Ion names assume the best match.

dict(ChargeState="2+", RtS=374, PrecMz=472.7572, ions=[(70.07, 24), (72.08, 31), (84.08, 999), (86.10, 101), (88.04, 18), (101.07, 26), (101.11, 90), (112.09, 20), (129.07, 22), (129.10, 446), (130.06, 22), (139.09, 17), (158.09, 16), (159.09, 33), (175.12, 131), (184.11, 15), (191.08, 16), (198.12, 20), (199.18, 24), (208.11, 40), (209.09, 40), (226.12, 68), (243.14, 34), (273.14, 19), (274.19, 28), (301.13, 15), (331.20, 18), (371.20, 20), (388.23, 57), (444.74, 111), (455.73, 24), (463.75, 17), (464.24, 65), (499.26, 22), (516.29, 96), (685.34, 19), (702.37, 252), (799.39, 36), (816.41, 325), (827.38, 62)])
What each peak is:
175.12  y1+ +R
274.19  y2+ +V
388.23  y3+ +N
516.29  y4+ +Q
702.37  y5+ +W
816.41  y6+ +N
243.14  b2+ +KN
158.09  y1-NH3+
371.20  y3-NH3+
499.26  y4-NH3+
685.34  y5-NH3+
799.39  y6-NH3+
226.12  b2-NH3+
101.11  a1+
463.75  parent-H2O++
464.24  parent-NH3++
72.08  immonium V
84.08  immonium K-NH3
101.07  immonium Q
112.09  immonium R-NH3
159.09  immonium W
Peptide: KNWQNVR, confident, 99%
Calculated monoisotopic mass: 943.4988 Da; Matched intensity: 69%; Bond coverage: 6 of 6; Protein match: Large ribosomal subunit protein uL1 (RPL10A, P62906); Protein positions: 196-202; Taxon: Homo sapiens; Precursor neutral mass: 943.500 Da; Order not shown by the fragments: none

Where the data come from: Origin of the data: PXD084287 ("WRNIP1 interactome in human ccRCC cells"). Taxonomy: Homo sapiens. Experimental condition: strain: 786-O; material: cell lysate immunoprecipitate; health: clear cell renal cell carcinoma; treatment: MG132; time: 6 h; extract: anti-WRNIP1 immunoprecipitation. The proteins were cleaved with trypsin. Peptides were fragmented with HCD and the spectra were recorded on Q Exactive HF.